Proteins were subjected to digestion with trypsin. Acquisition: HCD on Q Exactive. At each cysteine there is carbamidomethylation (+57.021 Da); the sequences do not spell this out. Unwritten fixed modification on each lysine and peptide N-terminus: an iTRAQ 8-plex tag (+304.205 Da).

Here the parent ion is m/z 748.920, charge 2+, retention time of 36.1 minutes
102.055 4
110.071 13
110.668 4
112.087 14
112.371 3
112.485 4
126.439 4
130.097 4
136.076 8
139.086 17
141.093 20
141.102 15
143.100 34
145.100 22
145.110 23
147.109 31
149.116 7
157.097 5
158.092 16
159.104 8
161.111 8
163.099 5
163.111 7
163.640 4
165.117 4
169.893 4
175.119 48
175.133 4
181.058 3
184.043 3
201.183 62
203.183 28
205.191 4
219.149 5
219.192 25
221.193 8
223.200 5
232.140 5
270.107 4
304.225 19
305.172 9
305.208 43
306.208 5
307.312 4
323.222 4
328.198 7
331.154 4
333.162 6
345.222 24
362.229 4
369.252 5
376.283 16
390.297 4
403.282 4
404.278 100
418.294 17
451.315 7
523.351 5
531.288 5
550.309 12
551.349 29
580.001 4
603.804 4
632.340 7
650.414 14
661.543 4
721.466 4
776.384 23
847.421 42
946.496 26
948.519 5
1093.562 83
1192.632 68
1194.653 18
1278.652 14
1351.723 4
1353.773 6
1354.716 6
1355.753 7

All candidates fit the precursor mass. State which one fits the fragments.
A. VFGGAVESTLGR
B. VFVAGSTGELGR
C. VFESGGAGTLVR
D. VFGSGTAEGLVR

Select B (VFVAGSTGELGR). Matching b and y ions: 7 for A, 13 for B, 5 for C and 5 for D.

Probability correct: 99%
What each peak is:
b1	404.278
y11	1093.562
y1	175.119
y9	847.421
b2	551.349
y10	946.496
y3	345.222
y8	776.384
y1-NH3	158.092
a1	376.283
b3	650.414
immonium R-NH3	112.087
y6	632.340
y3-NH3	328.198
y5	531.288
a2	523.351
y2	232.140
b4	721.466
immonium E	102.055